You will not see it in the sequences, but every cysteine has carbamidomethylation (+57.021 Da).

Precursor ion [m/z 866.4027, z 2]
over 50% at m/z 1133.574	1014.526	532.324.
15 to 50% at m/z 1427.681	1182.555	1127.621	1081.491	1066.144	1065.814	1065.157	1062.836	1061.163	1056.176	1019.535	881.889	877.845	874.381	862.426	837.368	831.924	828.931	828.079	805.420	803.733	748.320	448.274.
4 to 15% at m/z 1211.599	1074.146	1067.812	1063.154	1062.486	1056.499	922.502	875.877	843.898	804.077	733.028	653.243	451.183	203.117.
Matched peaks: 1081.491 (y10), 1182.555 (y11 +T)
Sequences that fit:
- SAIFMTGYQVEGTN(deam)GR (25%)
- SAIFMTGYQ(deam)VEGTNGR (10%)

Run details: The sample was obtained from Cuniculiplasma divulgatum. Experimental condition: strain: S5 (JCM 30642T); material: cells; medium: modified DSMZ medium 88. Digest: trypsin.